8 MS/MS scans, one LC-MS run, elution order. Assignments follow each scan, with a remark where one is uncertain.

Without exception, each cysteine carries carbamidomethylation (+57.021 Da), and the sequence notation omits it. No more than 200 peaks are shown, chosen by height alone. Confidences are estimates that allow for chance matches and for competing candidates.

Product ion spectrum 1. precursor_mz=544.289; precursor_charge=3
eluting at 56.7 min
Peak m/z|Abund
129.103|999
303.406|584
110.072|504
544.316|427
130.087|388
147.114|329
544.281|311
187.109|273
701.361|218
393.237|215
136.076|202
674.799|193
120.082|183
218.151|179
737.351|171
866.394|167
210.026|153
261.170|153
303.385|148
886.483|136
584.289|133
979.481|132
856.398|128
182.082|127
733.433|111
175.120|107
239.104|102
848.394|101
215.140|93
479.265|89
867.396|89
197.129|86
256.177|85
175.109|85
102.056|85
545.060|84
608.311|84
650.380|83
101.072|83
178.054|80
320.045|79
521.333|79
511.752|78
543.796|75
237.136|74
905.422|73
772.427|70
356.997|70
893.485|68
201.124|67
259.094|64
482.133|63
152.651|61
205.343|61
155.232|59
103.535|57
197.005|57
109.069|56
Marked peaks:
102.056,imm. E
110.072,imm. H
120.082,imm. F
129.103,y1-H2O
130.087,y1-NH3
147.114,y1
201.124,y2-NH3
218.151,y2
256.177,b2
261.170,b4^2
393.237,b3
479.265,y4
521.333,b4
608.311,y5
650.380,b5
737.351,y6
848.394,y7-H2O
866.394,y7
867.396,y7 M+1
979.481,y8
Candidate peptides: {"RVHKEIEEEFNAK selected as M+2": 0.99}
Modifications: none; Elemental formula: C71H113N21O23; Theoretical neutral mass: 1627.8318 Da

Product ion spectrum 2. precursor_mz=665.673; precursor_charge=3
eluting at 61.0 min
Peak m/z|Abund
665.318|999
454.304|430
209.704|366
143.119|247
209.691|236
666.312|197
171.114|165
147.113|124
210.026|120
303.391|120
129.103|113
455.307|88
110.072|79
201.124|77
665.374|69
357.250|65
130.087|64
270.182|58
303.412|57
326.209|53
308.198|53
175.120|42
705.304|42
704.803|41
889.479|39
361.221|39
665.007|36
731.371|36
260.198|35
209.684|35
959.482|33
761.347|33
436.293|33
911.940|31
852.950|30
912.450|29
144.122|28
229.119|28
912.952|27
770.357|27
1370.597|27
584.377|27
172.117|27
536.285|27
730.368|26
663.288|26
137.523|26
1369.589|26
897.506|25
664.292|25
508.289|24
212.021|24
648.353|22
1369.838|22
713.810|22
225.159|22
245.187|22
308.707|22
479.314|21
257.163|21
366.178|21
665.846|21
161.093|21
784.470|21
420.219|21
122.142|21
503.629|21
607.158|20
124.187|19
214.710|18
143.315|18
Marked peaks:
110.072,imm. H
129.103,y1-H2O
130.087,y1-NH3
143.119,a2
144.122,a2 M+1
147.113,y1
171.114,b2
172.117,b2 M+1
201.124,internal VE-CO
229.119,internal VE
260.198,y2
270.182,b3
308.198,internal LPP
326.209,y6-NH3^2
357.250,y3
366.178,internal VEH
436.293,y4-H2O
454.304,y4
455.307,y4 M+1
508.289,a5
536.285,b5
663.288,b12^2
665.007,parent^3
704.803,b13-H2O^2
705.304,b13-NH3^2
713.810,b13^2
730.368,b7
731.371,b7 M+1
761.347,b14-H2O^2
770.357,b14^2
897.506,y8
911.940,y16^2
912.450,y16^2 M+1
912.952,y16^2 M+2
Candidate peptides: {"AVVEHHGHDNNDTLPPLK selected as M+2": 0.99}
Modifications: none; Elemental formula: C86H133N27O28; Theoretical neutral mass: 1991.9813 Da

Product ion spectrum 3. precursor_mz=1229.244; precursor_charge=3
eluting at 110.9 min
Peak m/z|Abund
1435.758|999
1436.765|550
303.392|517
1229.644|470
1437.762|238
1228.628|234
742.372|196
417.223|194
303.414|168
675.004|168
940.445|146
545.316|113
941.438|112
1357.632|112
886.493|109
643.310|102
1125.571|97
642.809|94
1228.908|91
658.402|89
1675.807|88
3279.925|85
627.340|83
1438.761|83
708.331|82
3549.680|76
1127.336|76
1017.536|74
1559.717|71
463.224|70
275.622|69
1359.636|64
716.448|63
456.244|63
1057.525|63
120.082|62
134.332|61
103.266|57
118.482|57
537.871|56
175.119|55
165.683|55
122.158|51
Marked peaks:
120.082,imm. F
175.119,y1
417.223,y3
456.244,internal LDNI
545.316,y4
627.340,b5
642.809,b11^2
643.310,b11^2 M+1
658.402,y5
708.331,b12^2
742.372,b6
886.493,y7
1017.536,y8
1228.908,parent^3
1357.632,y11-NH3
1675.807,b14
Candidate peptides: {"YRGHLDNISNNMFIGATNYENNEMNNIKNQR selected as M+1": 0.75, "YRGHLDNISNNMFIGATN[Deamidated]YENNEMNNIKNQR": 0.10}

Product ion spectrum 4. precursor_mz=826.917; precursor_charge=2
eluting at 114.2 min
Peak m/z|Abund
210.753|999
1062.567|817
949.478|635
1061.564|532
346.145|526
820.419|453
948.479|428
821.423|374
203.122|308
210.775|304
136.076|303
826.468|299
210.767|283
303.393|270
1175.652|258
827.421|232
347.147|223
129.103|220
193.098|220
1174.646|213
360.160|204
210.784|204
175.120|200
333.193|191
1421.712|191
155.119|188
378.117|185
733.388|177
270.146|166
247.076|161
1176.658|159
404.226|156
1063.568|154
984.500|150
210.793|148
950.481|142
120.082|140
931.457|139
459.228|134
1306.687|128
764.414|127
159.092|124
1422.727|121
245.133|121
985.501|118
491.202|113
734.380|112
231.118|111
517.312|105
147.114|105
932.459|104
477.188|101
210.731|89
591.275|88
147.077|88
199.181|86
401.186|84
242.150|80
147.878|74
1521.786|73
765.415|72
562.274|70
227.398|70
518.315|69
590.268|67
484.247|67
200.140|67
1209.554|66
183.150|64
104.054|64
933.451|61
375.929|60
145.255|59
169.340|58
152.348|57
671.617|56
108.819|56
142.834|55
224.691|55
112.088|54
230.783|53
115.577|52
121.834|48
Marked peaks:
104.054,imm. M
112.088,imm. R-NH3
175.120,y1
203.122,a2
231.118,b2
346.145,b3
347.147,b3 M+1
360.160,internal DML
378.117,internal MDM
404.226,y3
477.188,b4
491.202,internal MDML
517.312,y4
518.315,y4 M+1
562.274,a5
590.268,b5
591.275,b5 M+1
733.388,y6
820.419,y7
821.423,y7 M+1
931.457,y8-NH3
932.459,y8-NH3 M+1
948.479,y8
949.478,y8 M+1
950.481,y8 M+2
1061.564,y9
1062.567,y9 M+1
1063.568,y9 M+2
1174.646,y10
1175.652,y10 M+1
1176.658,y10 M+2
Candidate peptides: {"VMDMLLQSSELTQR selected as M+2": 0.99}
Modifications: none; Elemental formula: C68H119N19O24S2; Theoretical neutral mass: 1649.8117 Da

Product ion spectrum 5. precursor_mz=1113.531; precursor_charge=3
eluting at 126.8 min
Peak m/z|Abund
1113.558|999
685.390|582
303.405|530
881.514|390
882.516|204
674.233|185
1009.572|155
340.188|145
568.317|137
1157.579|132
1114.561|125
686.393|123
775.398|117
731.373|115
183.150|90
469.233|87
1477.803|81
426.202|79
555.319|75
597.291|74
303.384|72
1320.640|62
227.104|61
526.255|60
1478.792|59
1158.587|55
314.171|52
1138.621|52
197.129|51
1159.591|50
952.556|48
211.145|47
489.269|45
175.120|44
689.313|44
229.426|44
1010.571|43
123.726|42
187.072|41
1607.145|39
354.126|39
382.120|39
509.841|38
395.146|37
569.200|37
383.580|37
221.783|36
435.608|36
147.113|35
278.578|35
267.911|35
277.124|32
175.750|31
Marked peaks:
147.113,y1
187.072,b2
340.188,internal LPE
426.202,internal PVND
469.233,internal EPLE
489.269,y4
526.255,b5
597.291,internal PLEEGA
685.390,y6
686.393,y6 M+1
689.313,b6
881.514,y8
882.516,y8 M+1
952.556,y9
1009.572,y10
1010.571,y10 M+1
1138.621,y11
1477.803,y14
Candidate peptides: {"DALPEYSTFDENM[Oxidation]EAEPLEEGAPVPVNDIK selected as M+3": 0.80, "DALPEYSTFDEN[Deamidated]M[Oxidation]EAEPLEEGAPVPVNDIK selected as M+2": 0.05}

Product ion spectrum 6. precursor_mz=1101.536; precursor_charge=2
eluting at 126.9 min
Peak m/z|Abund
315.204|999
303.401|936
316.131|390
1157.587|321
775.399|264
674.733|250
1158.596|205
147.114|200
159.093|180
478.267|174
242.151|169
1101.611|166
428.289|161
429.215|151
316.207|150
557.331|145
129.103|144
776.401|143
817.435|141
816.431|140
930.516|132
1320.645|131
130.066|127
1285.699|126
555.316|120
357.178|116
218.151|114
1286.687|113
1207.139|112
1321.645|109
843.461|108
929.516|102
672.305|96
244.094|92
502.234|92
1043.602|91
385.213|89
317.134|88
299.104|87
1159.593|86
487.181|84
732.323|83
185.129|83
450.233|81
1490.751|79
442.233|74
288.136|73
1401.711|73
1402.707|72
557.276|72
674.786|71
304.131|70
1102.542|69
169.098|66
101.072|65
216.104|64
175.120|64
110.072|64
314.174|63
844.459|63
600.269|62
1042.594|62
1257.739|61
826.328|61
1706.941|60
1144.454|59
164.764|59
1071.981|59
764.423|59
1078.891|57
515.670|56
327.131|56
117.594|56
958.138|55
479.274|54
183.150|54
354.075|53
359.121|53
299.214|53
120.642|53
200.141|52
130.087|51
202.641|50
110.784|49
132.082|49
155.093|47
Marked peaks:
101.072,imm. Q
129.103,y1-H2O
130.087,y1-NH3
147.114,y1
159.093,imm. W
200.141,y2-H2O
218.151,y2
244.094,internal DGA
288.136,a2
315.204,y3
316.131,b2
316.207,y3 M+1
317.134,b2 M+1
357.178,internal LQD
359.121,internal DQD
428.289,y4
429.215,b3
487.181,internal QDQD
502.234,internal DIIC
557.276,b4
557.331,y5
672.305,b5
816.431,y7
817.435,y7 M+1
929.516,y8
930.516,y8 M+1
1042.594,y9
1043.602,y9 M+1
1285.699,y12
Candidate peptides: {"WELQDQDGADIICVEIPAK selected as M+2": 0.55, "WELQDQ[Deamidated]DGADIICVEIPAK selected as M+1": 0.35}

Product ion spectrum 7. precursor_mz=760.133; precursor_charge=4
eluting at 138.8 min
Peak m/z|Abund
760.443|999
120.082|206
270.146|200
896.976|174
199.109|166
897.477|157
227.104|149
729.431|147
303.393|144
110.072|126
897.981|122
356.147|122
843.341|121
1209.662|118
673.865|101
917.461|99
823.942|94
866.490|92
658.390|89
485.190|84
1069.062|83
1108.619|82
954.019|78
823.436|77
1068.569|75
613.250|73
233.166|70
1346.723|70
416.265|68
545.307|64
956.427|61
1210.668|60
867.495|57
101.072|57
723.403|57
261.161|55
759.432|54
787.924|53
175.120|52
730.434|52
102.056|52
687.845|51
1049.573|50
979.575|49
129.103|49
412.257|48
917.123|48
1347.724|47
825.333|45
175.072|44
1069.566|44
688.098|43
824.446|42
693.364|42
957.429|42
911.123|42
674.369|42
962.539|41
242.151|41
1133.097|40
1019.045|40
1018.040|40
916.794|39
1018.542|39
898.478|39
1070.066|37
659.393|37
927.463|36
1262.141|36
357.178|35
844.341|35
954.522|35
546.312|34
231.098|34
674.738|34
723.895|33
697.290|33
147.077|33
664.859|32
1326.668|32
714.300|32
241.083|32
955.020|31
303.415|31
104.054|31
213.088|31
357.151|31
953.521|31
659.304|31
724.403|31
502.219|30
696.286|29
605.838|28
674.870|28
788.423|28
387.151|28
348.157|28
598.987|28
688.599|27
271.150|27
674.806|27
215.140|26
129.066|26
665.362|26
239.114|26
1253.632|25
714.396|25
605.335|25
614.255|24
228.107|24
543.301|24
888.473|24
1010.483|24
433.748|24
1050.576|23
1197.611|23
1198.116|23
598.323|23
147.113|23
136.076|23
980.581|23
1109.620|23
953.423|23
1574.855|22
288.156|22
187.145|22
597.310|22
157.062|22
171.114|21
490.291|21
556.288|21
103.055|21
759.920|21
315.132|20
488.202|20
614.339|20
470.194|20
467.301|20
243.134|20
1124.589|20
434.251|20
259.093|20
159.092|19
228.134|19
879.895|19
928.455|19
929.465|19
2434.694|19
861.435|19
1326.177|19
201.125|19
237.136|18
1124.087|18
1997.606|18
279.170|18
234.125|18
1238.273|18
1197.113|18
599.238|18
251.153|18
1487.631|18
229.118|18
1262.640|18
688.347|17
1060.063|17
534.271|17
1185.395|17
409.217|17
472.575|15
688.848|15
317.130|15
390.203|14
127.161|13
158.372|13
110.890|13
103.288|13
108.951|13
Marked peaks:
101.072,imm. Q
102.056,imm. E
110.072,imm. H
120.082,imm. F
147.077,a2
157.062,b2-H2O
175.072,b2
175.120,y1
199.109,internal PE-CO
201.125,internal SI
213.088,internal TE-H2O
215.140,internal EI-CO
227.104,internal PE
228.107,internal PE M+1
229.118,internal EV
231.098,internal TE
233.166,internal IF-CO
237.136,internal VH
239.114,internal HT
241.083,internal EE-H2O
242.151,internal LQ
243.134,internal EI
251.153,internal LH
259.093,internal EE
261.161,internal IF
270.146,b3-H2O
271.150,b3-H2O M+1
288.156,b3
348.157,internal FAE
356.147,internal PEE
357.151,internal PEE M+1
387.151,internal EEQ
390.203,internal EIF
416.265,y3
433.748,y7^2
434.251,y7^2 M+1
485.190,internal PEEE
488.202,internal EEQT
490.291,y8^2
545.307,y4
546.312,y4 M+1
598.323,y15^3
605.335,y10^2
605.838,y10^2 M+1
613.250,internal PEEEQ
614.255,internal PEEEQ M+1
658.390,y5
659.393,y5 M+1
664.859,y11-H2O^2
665.362,y11-H2O^2 M+1
673.865,y11^2
674.369,y11^2 M+1
674.870,y11^2 M+2
687.845,y23^4
688.098,y23^4 M+1
688.347,y23^4 M+2
688.599,y23^4 M+3
714.300,internal PEEEQT
714.396,y12-H2O^2
723.403,y12^2
729.431,y6
730.434,y6 M+1
787.924,y13^2
788.423,y13^2 M+1
823.436,y14^2
823.942,y14^2 M+1
824.446,y14^2 M+2
866.490,y7
867.495,y7 M+1
888.473,y15-NH3^2
896.976,y15^2
897.477,y15^2 M+1
897.981,y15^2 M+2
898.478,y15^2 M+3
916.794,y23^3
917.123,y23^3 M+1
917.461,y23^3 M+2
953.521,y16^2
954.019,y16^2 M+1
954.522,y16^2 M+2
955.020,y16^2 M+3
962.539,y8-NH3
979.575,y8
980.581,y8 M+1
1018.040,y17^2
1018.542,y17^2 M+1
1019.045,y17^2 M+2
1060.063,y18-NH3^2
1068.569,y18^2
1069.062,y18^2 M+1
1069.566,y18^2 M+2
1070.066,y18^2 M+3
1108.619,y9
1109.620,y9 M+1
1124.087,y19-NH3^2
1124.589,y19-NH3^2 M+1
1197.113,y20^2
1197.611,y20^2 M+1
1198.116,y20^2 M+2
1209.662,y10
1210.668,y10 M+1
1346.723,y11
1347.724,y11 M+1
1574.855,y13
Candidate peptides: {"SSIPEEEQTEIFAEVHTELHALELQR selected as M+2": 0.85, "SSIPEEEQ[Deamidated]TEIFAEVHTELHALELQR selected as M+1": 0.15}
Modifications: none; Elemental formula: C132H207N35O47; Theoretical neutral mass: 3034.4884 Da

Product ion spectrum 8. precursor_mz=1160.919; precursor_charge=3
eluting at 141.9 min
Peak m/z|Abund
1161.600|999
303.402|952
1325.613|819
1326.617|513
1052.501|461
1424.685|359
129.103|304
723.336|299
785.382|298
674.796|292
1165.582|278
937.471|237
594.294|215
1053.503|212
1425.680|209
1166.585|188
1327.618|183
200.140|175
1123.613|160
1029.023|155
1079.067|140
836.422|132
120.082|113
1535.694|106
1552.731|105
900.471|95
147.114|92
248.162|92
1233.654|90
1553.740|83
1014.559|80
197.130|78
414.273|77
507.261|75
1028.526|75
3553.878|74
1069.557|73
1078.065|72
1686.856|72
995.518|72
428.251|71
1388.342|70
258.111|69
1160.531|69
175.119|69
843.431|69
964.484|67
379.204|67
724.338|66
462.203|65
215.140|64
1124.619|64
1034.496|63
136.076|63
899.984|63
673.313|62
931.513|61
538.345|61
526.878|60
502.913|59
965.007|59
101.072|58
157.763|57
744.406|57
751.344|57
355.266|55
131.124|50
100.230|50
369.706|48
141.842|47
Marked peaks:
101.072,imm. Q
120.082,imm. F
129.103,y1-H2O
147.114,y1
197.130,internal TL-H2O
200.140,b2
215.140,internal TL
248.162,y2
258.111,internal EQ
379.204,y3
428.251,b4
462.203,internal QFAD
507.261,y5
594.294,y6
723.336,y7
724.338,y7 M+1
785.382,b7
836.422,y8
843.431,b15^2
899.984,b16^2
937.471,y9
964.484,b17^2
995.518,b9
1028.526,b18^2
1029.023,b18^2 M+1
1034.496,y10-H2O
1052.501,y10
1053.503,y10 M+1
1069.557,b19-NH3^2
1078.065,b19^2
1123.613,b10
1124.619,b10 M+1
1165.582,y11
1166.585,y11 M+1
1233.654,b11-H2O
1325.613,y12
1326.617,y12 M+1
1327.618,y12 M+2
1424.685,y13
1425.680,y13 M+1
1552.731,y14
1553.740,y14 M+1
Candidate peptides: {"AKLDNNEPLKQFADTLEQVCIDTIESGAMTK selected as M+1": 0.99}
Modifications: only the fixed ones; Elemental formula: C148H243N39O53S2; Theoretical neutral mass: 3478.6960 Da

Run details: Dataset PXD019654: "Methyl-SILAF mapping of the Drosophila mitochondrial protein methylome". The biological material was derived from Drosophila melanogaster. The digest was prepared with trypsin. Fragmented using HCD.